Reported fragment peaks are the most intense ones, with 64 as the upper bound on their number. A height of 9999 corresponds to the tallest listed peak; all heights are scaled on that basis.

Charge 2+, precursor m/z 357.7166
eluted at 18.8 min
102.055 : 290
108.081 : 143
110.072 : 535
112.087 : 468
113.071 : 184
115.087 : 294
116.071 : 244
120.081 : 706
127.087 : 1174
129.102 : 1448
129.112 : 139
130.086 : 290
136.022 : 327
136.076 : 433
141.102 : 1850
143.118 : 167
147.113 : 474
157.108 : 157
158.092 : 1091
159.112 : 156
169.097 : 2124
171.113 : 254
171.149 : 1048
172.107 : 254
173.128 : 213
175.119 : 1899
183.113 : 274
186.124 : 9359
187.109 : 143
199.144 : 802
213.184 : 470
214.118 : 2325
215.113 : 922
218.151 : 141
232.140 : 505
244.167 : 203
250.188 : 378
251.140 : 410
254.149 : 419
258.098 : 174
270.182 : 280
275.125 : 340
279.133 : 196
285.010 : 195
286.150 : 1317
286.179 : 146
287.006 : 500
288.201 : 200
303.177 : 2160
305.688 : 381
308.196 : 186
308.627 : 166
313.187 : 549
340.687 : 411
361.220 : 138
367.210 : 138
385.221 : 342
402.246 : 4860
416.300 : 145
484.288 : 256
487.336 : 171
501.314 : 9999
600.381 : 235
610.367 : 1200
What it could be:
- NVVVAGR, 0.99
Mods: none; Molecular formula: C30H55N11O9; Calculated monoisotopic mass: 713.4184 Da; Precursor mass error: +0.3 ppm; Share of listed intensity explained: 68%; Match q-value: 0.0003; Precursor neutral mass: 713.419 Da
Fragment ions: y1 175.119; y2 232.140; y3 303.177; y4 402.246; y5 501.314; y6 600.381; b2 214.118; b3 313.187; y1-H2O 157.108; y1-NH3 158.092; y2-NH3 215.113; y3-NH3 286.150; y4-NH3 385.221; y5-NH3 484.288; a2 186.124; internal VA-CO 143.118; internal VA 171.113; internal VV-CO 171.149; internal VV 199.144; internal VVA 270.182; immonium R-NH3 112.087; immonium R 129.112

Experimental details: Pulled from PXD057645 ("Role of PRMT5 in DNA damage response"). Derived from Homo sapiens. enzyme=trypsin. MS instrument: Orbitrap Exploris 240 | fragmentation: HCD.